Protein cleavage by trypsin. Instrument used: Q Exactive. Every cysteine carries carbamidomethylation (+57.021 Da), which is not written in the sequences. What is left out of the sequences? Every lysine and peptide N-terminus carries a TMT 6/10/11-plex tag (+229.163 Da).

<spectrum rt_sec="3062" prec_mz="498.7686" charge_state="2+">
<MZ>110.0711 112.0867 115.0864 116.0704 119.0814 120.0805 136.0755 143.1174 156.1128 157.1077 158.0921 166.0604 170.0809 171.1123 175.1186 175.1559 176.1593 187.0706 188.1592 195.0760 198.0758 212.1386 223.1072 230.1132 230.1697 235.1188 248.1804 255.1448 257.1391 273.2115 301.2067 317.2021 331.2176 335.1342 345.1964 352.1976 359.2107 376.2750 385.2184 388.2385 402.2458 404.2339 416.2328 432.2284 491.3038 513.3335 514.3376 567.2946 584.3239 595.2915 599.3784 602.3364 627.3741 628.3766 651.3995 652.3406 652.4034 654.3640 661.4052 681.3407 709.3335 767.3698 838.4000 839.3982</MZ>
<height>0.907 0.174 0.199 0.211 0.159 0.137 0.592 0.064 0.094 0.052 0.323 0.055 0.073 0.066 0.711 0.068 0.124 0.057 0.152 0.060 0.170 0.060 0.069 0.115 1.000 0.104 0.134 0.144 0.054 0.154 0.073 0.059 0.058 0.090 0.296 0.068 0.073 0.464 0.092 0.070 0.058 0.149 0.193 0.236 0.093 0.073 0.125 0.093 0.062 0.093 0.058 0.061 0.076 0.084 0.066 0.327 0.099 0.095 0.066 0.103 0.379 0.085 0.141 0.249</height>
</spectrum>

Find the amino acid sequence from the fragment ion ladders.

Precursor m/z 498.7686 at 2+ works out to 995.523 Da neutral mass.

With water plus a proton (19.018) as the starting point, the y ladder from the C-terminus reads:
y1 175.1186: +156.1008 = R
y(n) 402.2458: +227.1272 = a gap that may be A + R, or L/I + N, or Q + V (this step gives no order)
y(n) 652.3406: +250.0948 = a gap that may be S + Y (this step gives no order)
Interval from the last y ion to the full peptide (MH+): 344.19 = D with the terminal +229.16

b ladder, read from the N-terminal end, beginning with a proton (1.007):
b1 345.1964: +344.1891 = D with the terminal +229.16
b2 432.2284: +87.0320 = S
b3 595.2915: +163.0631 = Y
b(n) 709.3335: +114.0420 = perhaps N, or G + G
Spacing between the final b ion and MH+ minus water: 269.19 = a gap that may be L/I + R (this step gives no order)

Given the precursor mass, the b ion at 709.3335 and the y ion at 175.1186 break bonds that are 113.09 apart: L/I

Combined: DSY<114.0420>LR. These steps give only the mass of each gap. L stands for leucine or isoleucine, which have the same mass.

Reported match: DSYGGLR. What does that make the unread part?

GG weighs 114.043, for the gap of 114.0420.
The peptide's calculated mass is 995.524 Da.

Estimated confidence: 90%
Annotation: y1 (175.1186) | y4 (402.2458) | y6 (652.3406) | b1 (345.1964) | b2 (432.2284) | b3 (595.2915) | b5 (709.3335) | y1-H2O (157.1077) | y1-NH3 (158.0921) | y4-NH3 (385.2184) | a1 (317.2021) | a2 (404.2339) | a3 (567.2946) | a5 (681.3407) | R-NH3 immonium (112.0867) | Y immonium (136.0755) | cleaved tag (230.1697)